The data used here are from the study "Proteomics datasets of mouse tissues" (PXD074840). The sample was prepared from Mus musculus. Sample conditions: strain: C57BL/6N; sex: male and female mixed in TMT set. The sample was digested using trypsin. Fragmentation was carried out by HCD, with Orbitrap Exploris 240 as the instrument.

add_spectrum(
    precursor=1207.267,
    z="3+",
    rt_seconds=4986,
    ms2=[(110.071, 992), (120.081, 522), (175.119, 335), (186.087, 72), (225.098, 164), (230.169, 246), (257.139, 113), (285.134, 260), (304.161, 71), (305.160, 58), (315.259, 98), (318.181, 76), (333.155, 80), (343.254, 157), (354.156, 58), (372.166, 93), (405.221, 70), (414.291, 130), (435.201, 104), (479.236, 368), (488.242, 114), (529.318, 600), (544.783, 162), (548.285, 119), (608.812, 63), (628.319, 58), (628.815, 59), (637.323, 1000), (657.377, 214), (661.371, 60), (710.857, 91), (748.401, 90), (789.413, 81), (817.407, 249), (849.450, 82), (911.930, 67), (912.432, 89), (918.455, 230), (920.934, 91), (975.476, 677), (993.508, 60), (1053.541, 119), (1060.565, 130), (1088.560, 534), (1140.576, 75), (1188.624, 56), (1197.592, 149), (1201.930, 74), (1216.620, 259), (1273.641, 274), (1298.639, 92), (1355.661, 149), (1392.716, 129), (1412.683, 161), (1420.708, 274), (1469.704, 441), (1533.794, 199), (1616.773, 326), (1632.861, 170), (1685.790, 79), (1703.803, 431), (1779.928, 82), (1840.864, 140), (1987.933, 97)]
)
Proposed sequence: (tmt)-LADQC(cam)TGLQGFLVFHSFGGGTGSGFTSLLMER - 99%
Modifications: a TMT 6/10/11-plex tag on the N-terminus and carbamidomethylation on C5 | Explained intensity: 83% | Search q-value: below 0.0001
Fragment assignments:
- 110.071: H immonium
- 975.476: b7
- 529.318: b3
- 1088.560: b8
- 120.081: F immonium
- 1469.704: y15
- 1703.803: y17
- 175.119: y1
- 1616.773: y16
- 1273.641: b10
- 1420.708: b11
- 285.134: internal FH
- 1216.620: b9
- 817.407: b5
- 230.169: tag ion
- 918.455: b6
- 657.377: b4
- 1533.794: b12
- 1632.861: b13
- 225.098: internal HS
- 1412.683: y14
- 343.254: b1
- 1197.592: y11
- 1355.661: y13
- 1840.864: y18
- 1060.565: a8
- 414.291: b2
- 1392.716: a11
- 548.285: y4
- 1053.541: y9
- 257.139: internal FH-CO
- 435.201: y3
- 315.259: a1
- 1987.933: y19
- 372.166: internal FHS
- 1298.639: y12
- 920.934: y18 2+
- 748.401: y6
- 912.432: y18-H2O 2+ 13C
- 1779.928: b14
- 849.450: y7
- 789.413: a5
- 333.155: internal QGF
- 1685.790: y17-H2O
- 318.181: internal GFL
- 1140.576: y10
- 186.087: internal QG
- 304.161: y2
- 911.930: y18-H2O 2+
- 661.371: y5
- 993.508: b16-H2O 2+
- 354.156: internal FHS-H2O
- 1188.624: a9